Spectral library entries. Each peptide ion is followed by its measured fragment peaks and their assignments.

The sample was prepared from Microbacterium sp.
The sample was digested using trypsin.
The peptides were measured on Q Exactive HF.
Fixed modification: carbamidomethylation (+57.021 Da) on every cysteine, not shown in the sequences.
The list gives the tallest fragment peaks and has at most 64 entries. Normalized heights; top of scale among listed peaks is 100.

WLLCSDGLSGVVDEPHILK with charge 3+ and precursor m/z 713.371
147.113:24 y1;
159.077:6;
159.091:52 Imm-W;
170.060:15;
175.119:16;
185.128:12;
185.165:13;
187.088:10;
199.181:6;
200.143:19;
201.123:8 internal-LS;
212.103:35;
213.087:13;
215.102:6 internal-VD;
226.118:5 internal-SGV-H2O;
227.154:13;
235.119:27 internal-PH;
240.135:19 internal-GLS-H2O;
244.130:12 internal-SGV;
251.150:6 internal-HI;
255.149:53;
258.145:6 internal-GLS;
260.087:7 internal-SDG;
260.197:14 y2;
262.151:17;
272.176:100 a2;
274.120:14 internal-LC;
283.144:35;
300.171:60 b2;
311.171:7;
348.201:16 internal-PHI;
373.280:7 y3;
413.255:7 b3;
420.117:6 internal-CSDG;
475.287:6;
479.187:7 internal-DEPH;
510.341:7 y4;
564.290:6;
578.260:7;
592.273:16;
604.302:6;
607.394:57 y5;
643.375:22;
676.378:6;
691.344:16;
705.357:7;
718.426:14 y6-H2O;
732.366:8;
736.436:22 y6;
789.464:7;
796.512:7;
832.371:13 b7;
847.441:5;
851.463:69 y7;
860.501:16;
950.532:69 y8;
1035.461:6;
1049.601:7 y9;
1071.503:7 b10-H2O;
1089.495:13 b10;
1106.617:33 y10;
1170.660:16;
1193.657:47 y11;
1565.799:6
Certainty: confident

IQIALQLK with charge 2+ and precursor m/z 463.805
69.071:3;
70.066:3;
72.081:5;
84.081:2 Imm-K-NH3;
86.097:100 Imm-L/I;
101.071:6 Imm-Q;
110.072:1;
120.081:3;
129.103:2 y1-H2O;
131.118:24;
147.113:5 y1;
185.129:2 internal-IA;
197.128:3;
214.155:5 a2;
225.124:8 b2-NH3;
242.150:29 b2;
242.177:2;
260.196:3 y2;
298.213:2 internal-IAL;
313.187:7 internal-QIA;
361.027:3;
371.230:2 y3-NH3;
388.256:5 y3;
409.244:2 b4-NH3;
426.271:6 b4;
501.338:6 y4;
572.380:7 y5;
685.463:20 y6;
796.498:3 y7-NH3
Certainty: confident